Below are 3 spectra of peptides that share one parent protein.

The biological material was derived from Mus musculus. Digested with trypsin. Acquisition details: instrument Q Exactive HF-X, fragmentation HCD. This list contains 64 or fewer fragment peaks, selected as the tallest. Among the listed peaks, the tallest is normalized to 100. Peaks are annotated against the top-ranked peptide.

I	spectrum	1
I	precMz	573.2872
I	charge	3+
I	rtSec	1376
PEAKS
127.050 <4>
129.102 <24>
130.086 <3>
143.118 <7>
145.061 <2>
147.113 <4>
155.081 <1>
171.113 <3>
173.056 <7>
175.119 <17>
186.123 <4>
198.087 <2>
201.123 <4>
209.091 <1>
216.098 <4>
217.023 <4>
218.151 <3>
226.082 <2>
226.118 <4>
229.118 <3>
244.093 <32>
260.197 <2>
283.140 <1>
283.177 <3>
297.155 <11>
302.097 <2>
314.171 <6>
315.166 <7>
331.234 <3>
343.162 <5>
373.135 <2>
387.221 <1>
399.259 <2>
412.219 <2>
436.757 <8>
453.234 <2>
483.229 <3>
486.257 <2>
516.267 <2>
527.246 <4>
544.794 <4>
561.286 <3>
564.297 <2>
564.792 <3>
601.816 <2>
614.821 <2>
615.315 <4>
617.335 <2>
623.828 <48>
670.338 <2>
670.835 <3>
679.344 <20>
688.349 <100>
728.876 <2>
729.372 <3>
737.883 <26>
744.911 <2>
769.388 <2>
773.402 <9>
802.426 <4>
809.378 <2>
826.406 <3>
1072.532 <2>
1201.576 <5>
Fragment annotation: 175.119 (y1 +R), 617.335 (y6), 387.221 (y7^2 +R), 436.757 (y8^2 +V), 544.794 (y10^2 +SE), 623.828 (y12^2 +TG), 688.349 (y13^2 +E), 737.883 (y14^2 +V), 773.402 (y15^2 +A), 173.056 (b2 +GD), 244.093 (b3 +A), 343.162 (b4 +V), 564.297 (y11-H2O^2), 564.792 (y11-NH3^2), 614.821 (y12-H2O^2), 615.315 (y12-NH3^2), 679.344 (y13-H2O^2), 728.876 (y14-H2O^2), 729.372 (y14-NH3^2), 226.082 (b3-H2O), 145.061 (a2), 216.098 (a3), 315.166 (a4), 143.118 (int(AV-CO)), 171.113 (int(AV)), 186.123 (int(GK)), 201.123 (int(VE-CO)), 229.118 (int(VE))
First choice: GDAVETGSEVRAAGKDR
P(correct): 99%

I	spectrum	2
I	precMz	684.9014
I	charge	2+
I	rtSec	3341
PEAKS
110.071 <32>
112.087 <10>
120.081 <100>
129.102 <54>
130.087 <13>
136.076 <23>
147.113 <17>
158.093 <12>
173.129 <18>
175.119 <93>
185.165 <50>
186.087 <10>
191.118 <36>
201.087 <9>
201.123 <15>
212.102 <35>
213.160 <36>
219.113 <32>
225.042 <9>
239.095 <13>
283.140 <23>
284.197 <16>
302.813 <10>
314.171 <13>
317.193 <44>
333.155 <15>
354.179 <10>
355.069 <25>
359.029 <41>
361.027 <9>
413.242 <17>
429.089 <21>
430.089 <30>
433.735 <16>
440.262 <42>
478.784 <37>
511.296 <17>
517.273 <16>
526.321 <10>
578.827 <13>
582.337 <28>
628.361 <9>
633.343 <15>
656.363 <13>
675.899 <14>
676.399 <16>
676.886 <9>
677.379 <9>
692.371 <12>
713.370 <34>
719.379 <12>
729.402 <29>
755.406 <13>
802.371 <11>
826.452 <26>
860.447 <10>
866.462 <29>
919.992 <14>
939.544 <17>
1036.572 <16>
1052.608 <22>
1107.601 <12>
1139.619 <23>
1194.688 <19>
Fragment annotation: 175.119 (y1 +R), 317.193 (y3 +AA), 517.273 (y5 +AE), 478.784 (y9^2), 578.827 (y11^2 +AE), 628.361 (y12^2 +V), 213.160 (b2 +LV), 284.197 (b3 +A), 413.242 (b4 +E), 526.321 (b5 +L), 1052.608 (b10), 1194.688 (b12 +AA), 158.093 (y1-NH3), 713.370 (y7-NH3), 826.452 (y8-NH3), 939.544 (y9-NH3), 1139.619 (y11-NH3), 185.165 (a2), 675.899 (precursor-H2O^2), 314.171 (int(AEL)), 112.087 (Imm-R-NH3), 676.399 (precursor-H2O^2 isotope)
First choice: LVAELLGRAEAAR
P(correct): 99%

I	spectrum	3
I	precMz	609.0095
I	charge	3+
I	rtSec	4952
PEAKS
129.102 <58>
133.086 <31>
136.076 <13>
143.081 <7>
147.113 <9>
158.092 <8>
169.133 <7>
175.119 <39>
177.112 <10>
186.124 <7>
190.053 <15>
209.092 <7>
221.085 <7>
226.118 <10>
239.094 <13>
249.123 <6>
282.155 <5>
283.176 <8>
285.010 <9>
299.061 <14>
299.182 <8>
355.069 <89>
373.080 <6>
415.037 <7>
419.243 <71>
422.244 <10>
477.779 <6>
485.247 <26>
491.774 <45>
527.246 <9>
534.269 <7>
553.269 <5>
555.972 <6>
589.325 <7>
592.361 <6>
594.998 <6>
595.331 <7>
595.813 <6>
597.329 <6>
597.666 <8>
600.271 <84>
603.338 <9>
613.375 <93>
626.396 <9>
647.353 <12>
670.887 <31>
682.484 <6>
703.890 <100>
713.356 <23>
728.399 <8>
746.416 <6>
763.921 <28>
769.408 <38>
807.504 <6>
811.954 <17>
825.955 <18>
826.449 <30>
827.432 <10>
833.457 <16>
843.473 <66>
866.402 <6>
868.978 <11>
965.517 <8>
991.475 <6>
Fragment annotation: 175.119 (y1 +R), 419.243 (y3 +ML), 534.269 (y4 +D), 647.353 (y5 +L), 746.416 (y6 +V), 843.473 (y7 +P), 422.244 (y7^2), 613.375 (y10^2 +LLR), 670.887 (y11^2 +D), 728.399 (y12^2 +D), 763.921 (y13^2 +A), 143.081 (b2 +AA), 299.182 (b3 +R), 485.247 (b5 +AD), 600.271 (b6 +D), 713.356 (b7 +L), 491.774 (b9^2 +LR), 703.890 (b13^2), 769.408 (b14^2 +M), 825.955 (b15^2 +L), 158.092 (y1-NH3), 833.457 (y14-NH3^2), 868.978 (y15-NH3^2), 282.155 (b3-NH3), 965.517 (b9-NH3), 603.338 (precursor-NH3^3)
First choice: AARADDLLRPVLDMLR
P(correct): 99%

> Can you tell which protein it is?
A-kinase anchoring protein 17A (Akap17a, A0AAA9WW07).

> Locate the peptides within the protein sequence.
LVAELLGRAEAAR (431-443), AARADDLLRPVLDMLR (523-538), GDAVETGSEVRAAGKDR (604-620).

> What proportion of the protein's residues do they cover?
A total of 46 of 717 residues (6%).